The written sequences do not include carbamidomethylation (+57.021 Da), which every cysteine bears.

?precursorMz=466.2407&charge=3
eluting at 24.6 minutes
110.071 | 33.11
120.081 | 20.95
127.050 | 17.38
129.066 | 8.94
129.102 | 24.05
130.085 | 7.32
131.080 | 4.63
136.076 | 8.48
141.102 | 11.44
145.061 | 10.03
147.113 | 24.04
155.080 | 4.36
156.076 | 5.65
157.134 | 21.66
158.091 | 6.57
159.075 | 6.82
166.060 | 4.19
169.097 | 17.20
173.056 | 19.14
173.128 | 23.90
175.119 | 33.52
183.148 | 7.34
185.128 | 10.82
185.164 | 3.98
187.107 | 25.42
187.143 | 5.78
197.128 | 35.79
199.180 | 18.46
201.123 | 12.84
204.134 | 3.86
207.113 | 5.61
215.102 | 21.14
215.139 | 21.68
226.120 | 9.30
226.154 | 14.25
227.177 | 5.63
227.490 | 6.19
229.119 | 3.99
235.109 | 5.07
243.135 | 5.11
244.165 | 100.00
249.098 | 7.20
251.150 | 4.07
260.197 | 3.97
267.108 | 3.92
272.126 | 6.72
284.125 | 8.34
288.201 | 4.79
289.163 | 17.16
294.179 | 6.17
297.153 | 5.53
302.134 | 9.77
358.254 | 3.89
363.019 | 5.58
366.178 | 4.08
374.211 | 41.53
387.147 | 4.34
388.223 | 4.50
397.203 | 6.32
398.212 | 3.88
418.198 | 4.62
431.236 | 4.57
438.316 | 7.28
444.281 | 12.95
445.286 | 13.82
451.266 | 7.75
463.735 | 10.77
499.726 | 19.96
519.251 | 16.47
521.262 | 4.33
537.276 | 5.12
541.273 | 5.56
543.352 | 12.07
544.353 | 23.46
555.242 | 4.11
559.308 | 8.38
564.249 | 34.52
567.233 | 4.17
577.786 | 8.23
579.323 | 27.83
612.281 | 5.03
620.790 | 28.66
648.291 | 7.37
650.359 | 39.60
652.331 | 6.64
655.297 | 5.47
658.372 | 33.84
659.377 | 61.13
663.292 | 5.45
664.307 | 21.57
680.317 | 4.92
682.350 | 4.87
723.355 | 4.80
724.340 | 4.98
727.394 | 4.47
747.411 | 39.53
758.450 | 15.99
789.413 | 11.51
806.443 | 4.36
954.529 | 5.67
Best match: EIVEHMVQHFK
Probability correct: 99%
Modifications: none; Elemental formula: C63H97N17O17S; Calculated monoisotopic mass: 1395.6969 Da; Precursor mass error: +2.4 ppm; Matched intensity: 18%; Bonds covered: 8 of 10; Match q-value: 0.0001; Neutral mass: 1395.700 Da; Order not fixed by the main ion series: E1-I2, V3-E4
Assigned peaks:
ion	m/z
y5+	658.372
immonium H	110.071
y1-H2O+	129.102
y1+	147.113
a2+	215.139
immonium F	120.081
y8-H2O++	519.251
y6+	789.413
y7++	463.735
y4+	559.308
y9++	577.786
y1-NH3+	130.085
y2+	294.179
b2+	243.135
y3+	431.236

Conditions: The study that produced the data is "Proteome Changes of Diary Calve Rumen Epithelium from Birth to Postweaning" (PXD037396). The sample was sourced from Bos taurus. Sample details: strain: Holstein; material: rumen epithelium. Protein cleavage by trypsin. MS2 spectra: HCD, acquired on Q Exactive HF.